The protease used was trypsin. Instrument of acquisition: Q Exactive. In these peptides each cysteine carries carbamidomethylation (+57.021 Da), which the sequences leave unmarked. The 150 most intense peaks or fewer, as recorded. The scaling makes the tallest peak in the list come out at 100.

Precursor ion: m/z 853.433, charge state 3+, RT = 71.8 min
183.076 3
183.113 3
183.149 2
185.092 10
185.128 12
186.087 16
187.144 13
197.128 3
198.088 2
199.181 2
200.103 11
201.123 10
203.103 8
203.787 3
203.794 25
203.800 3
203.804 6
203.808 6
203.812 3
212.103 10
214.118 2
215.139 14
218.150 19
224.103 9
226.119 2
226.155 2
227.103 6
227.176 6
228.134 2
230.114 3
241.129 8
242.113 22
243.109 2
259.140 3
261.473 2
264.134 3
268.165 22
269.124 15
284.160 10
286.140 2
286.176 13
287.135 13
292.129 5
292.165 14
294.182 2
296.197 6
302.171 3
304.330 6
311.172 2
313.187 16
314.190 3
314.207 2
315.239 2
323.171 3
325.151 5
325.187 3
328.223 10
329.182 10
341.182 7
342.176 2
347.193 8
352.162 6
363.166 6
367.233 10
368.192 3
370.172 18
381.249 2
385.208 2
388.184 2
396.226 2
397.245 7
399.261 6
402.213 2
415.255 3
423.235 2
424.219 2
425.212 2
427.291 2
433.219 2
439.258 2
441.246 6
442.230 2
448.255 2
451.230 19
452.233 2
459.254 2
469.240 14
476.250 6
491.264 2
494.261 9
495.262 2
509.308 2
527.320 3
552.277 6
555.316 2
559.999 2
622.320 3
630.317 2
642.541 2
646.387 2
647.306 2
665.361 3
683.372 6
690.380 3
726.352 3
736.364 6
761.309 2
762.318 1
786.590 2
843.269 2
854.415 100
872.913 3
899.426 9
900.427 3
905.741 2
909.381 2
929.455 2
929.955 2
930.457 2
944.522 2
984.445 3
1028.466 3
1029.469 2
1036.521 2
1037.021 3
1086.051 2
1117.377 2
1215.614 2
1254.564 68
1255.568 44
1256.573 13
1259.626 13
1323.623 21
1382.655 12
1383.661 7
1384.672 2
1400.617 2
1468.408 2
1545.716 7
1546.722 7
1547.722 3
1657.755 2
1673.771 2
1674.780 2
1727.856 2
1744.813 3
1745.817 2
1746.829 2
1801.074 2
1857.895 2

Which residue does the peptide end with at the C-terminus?
Lysine, written K.

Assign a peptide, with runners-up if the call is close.
GAGTTVTIIAQYKPEEYNQFEAK [firm]

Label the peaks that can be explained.
1254.564 = y10; 1255.568 = y10 M+1; 218.150 = y2; 370.172 = b5-H2O; 186.087 = b3; 313.187 = int(IAQ); 269.124 = b4-H2O; 469.240 = b6-H2O; 1256.573 = y10 M+2; 287.135 = b4; 1382.655 = y11; 328.223 = int(TII); 212.103 = int(AGT-H2O); 284.160 = int(TTV-H2O); 329.182 = y3-H2O; 201.123 = y2-NH3; 899.426 = y7; 494.261 = y4; 347.193 = y3; 1383.661 = y11 M+1; 1545.716 = y12; 1546.722 = y12 M+1; 363.166 = int(AQY); 399.261 = int(TIIA); 736.364 = y6; 476.250 = y4-H2O; 683.372 = b8-H2O; 296.197 = int(VTI-H2O); 1744.813 = y14; 415.255 = int(TVTI); 1037.021 = y17^2 M+1; 622.320 = y5; 1028.466 = y8; 1547.722 = y12 M+2; 314.190 = int(IAQ) M+1; 900.427 = y7 M+1; 259.140 = a4; 872.913 = y14^2; 302.171 = int(TTV); 230.114 = int(AGT); 929.455 = y15^2; 1036.521 = y17^2; 1086.051 = y18^2; 1029.469 = y8 M+1; 1745.817 = y14 M+1; 495.262 = y4 M+1; 761.309 = int(PEEYNQ); 388.184 = b5; 929.955 = y15^2 M+1; 930.457 = y15^2 M+2; 1673.771 = y13; 1674.780 = y13 M+1; 427.291 = int(VTII); 1746.829 = y14 M+2; 314.207 = int(VTI); 491.264 = int(AQYK); 1384.672 = y11 M+2; 1857.895 = y15; 1215.614 = y21^2; 762.318 = int(PEEYNQ) M+1

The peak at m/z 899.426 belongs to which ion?
You are looking at y7 at m/z 899.426, which corresponds to the last 7 residues (YNQFEAK), charge 1+.

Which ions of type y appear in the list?
y2, y3, y4, y5, y6, y7, y8, y10, y11, y12, y13, y14, y15, y17, y18 and y21.

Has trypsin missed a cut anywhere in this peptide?
No.